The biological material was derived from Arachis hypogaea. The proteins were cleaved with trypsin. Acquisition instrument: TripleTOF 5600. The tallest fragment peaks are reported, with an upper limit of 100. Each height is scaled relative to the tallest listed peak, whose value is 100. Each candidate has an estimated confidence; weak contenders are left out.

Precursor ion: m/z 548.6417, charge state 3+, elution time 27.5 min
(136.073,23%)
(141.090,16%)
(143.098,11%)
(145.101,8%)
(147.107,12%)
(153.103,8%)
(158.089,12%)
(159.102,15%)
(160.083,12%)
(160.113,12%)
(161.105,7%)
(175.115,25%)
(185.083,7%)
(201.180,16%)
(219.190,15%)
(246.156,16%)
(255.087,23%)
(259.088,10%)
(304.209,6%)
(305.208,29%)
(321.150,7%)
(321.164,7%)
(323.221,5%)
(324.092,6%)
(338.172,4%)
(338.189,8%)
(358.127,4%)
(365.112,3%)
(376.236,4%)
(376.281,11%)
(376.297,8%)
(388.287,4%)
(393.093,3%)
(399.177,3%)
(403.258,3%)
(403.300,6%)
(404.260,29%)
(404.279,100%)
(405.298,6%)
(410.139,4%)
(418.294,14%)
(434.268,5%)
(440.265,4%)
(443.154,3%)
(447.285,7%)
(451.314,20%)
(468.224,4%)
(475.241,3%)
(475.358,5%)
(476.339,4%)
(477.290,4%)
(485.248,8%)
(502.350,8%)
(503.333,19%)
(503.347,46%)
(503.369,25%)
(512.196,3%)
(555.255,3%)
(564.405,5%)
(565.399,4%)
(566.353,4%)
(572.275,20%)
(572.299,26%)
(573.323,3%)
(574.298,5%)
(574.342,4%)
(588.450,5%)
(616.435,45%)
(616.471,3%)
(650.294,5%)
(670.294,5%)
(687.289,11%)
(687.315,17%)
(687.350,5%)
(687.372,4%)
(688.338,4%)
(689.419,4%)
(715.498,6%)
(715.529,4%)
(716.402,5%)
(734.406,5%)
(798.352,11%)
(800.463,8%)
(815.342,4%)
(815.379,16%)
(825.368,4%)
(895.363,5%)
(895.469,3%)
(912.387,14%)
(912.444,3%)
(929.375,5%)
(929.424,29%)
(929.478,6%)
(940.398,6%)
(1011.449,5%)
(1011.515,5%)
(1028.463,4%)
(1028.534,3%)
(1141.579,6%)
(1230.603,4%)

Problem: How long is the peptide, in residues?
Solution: 11 amino acid residues.

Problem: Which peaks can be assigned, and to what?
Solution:
338.189 y2
485.248 y3
572.275 y4
687.315 y5
815.379 y6
929.424 y7
1028.463 y8
1141.579 y9
404.279 b1
503.347 b2
616.435 b3
715.498 b4
321.150 y2-NH3
468.224 y3-NH3
555.255 y4-NH3
670.294 y5-NH3
798.352 y6-NH3
399.177 y6-H2O^2
912.387 y7-NH3
1011.449 y8-NH3
376.281 a1
475.358 a2
588.450 a3

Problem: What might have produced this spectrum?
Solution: [iTRAQ8plex]-VVLVNQDSFYR
Assignment confidence: 99%
Lower-ranked matches: none

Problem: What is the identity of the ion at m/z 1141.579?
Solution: At m/z 1141.579 the ion is y9, which denotes the last 9 residues (LVNQDSFYR), charge 1+.

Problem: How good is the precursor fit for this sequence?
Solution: The mass error is +2.9 ppm, as the calculated m/z is 548.6401.

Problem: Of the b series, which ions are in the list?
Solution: b1, b2, b3 and b4.